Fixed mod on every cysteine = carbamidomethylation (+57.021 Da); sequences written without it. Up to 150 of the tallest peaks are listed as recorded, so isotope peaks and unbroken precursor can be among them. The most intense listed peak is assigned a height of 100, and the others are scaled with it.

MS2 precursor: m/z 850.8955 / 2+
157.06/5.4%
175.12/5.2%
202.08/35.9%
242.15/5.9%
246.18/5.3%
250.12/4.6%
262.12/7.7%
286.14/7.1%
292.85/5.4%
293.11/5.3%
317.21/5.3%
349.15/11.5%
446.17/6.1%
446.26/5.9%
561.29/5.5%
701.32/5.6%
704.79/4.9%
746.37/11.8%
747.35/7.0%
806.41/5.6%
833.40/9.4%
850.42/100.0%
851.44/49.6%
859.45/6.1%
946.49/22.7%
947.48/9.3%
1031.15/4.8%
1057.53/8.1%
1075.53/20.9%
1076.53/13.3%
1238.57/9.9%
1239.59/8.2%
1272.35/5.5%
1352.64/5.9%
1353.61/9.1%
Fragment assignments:
| m/z | ion |
|---|---|
| 202.08 | b2 |
| 246.18 | y2 |
| 262.12 | internal-NF |
| 293.11 | internal-YE |
| 317.21 | y3 |
| 349.15 | b3 |
| 446.17 | b4-NH3 |
| 446.26 | y4 |
| 561.29 | y5 |
| 746.37 | y7 |
| 859.45 | y8 |
| 946.49 | y9 |
| 1057.53 | y10-H2O |
| 1075.53 | y10 |
| 1076.53 | y10 M+1 |
| 1238.57 | y11 |
| 1352.64 | y12 |
Peptide: SNFNYESINADEAVK
Confidence: 99%
PTMs: none | Molecular formula: C73H109N19O28 | Precursor mass error: +4.4 ppm | Matched intensity: 43% | Bond coverage: 11 of 14 | Neutral mass: 1699.776 Da

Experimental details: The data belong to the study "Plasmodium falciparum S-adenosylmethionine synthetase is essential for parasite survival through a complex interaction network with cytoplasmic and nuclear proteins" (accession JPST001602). Conditions of this sample: organism: Plasmodium falciparum; strain: NF54; extract: streptavidin pull-down of biotinylated proteins; method: nanoLC-MS/MS Orbitrap Exploris 480 DDA positive mode. Digestion: trypsin. Fragmented by HCD.